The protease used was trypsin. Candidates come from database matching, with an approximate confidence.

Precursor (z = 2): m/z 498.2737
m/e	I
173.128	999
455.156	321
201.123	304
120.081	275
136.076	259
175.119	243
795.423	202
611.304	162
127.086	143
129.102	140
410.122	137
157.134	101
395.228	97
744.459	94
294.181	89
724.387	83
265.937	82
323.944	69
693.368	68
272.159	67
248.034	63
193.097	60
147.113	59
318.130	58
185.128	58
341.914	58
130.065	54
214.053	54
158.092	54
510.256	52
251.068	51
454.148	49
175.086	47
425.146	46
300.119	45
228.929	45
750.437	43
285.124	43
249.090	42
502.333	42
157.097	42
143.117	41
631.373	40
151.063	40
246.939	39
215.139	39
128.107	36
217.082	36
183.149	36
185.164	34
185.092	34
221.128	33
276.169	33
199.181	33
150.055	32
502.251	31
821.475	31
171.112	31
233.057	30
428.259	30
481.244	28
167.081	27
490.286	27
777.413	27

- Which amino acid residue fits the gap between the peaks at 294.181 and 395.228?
  Subtraction gives 101.047, which matches the residue mass of threonine (T) (101.048).

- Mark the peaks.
  * 120.081 = imm F
* 129.102 = y1-H2O
* 147.113 = y1
* 157.134 = int LA-CO
* 173.128 = a2
* 185.128 = int LA
* 201.123 = b2
* 215.139 = int IT
* 217.082 = int TD
* 272.159 = b3
* 276.169 = y2-H2O
* 294.181 = y2
* 300.119 = int TDT-H2O
* 318.130 = int TDT
* 395.228 = y3
* 510.256 = y4
* 611.304 = y5
* 724.387 = y6
* 777.413 = y7-H2O
* 795.423 = y7

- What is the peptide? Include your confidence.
  SLAITDTFK (secure, 99%)